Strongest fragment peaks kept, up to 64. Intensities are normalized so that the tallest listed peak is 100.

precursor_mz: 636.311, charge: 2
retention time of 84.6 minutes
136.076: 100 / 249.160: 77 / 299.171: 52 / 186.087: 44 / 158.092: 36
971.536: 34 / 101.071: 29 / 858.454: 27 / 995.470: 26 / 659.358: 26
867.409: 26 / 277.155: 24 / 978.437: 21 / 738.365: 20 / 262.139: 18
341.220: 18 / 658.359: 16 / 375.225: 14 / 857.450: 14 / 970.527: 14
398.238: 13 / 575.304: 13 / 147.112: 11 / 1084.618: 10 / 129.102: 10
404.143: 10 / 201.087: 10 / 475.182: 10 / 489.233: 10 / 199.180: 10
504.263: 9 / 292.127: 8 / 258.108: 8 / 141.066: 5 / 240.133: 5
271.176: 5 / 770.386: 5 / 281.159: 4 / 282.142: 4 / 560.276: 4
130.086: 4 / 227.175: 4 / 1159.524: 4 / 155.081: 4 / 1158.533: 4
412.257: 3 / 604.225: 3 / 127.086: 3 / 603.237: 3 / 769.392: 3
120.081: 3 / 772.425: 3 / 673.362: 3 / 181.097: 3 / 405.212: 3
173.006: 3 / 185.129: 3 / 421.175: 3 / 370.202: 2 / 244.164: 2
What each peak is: {"Q immonium": 101.07, "y1-H2O": 129.10, "y1-NH3": 130.09, "Y immonium": 136.08, "y1": 147.11, "AE internal": 201.09, "a2": 249.16, "QE internal": 258.11, "y2": 262.14, "b2": 277.16, "YQ internal": 292.13, "y3": 375.23, "b3": 405.21, "YQE internal": 421.18, "y8-H2O 2+": 489.23, "y4": 504.26, "y5": 575.30, "y6": 738.37, "y7": 867.41, "y8-NH3": 978.44, "y8": 995.47, "y9": 1158.53}
What it could be: {"LYQEYAEIDK": 0.99}
Modifications: none
Chemical formula: C58H86N12O20
Theoretical neutral mass: 1270.6081 Da
Bond coverage: 9 of 9
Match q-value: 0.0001
Likely interfering peptide: NAIIAQPYGPPK, charge 2, m/z 634.85; its peaks: b2 186.09, y2 244.16, b3 299.17, y3 341.22, y4 398.24, b4 412.26, y6 658.36, y8 857.45

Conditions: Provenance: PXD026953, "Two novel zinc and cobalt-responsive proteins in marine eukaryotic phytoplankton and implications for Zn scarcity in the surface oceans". Experimental condition: organism: Thalassiosira pseudonana; strain: CCMP1335; material: whole cells; treatment: zinc added (no cobalt); time: log phase; medium: EDTA-buffered trace metal seawater medium. The sample was digested using trypsin. Instrument: Q Exactive.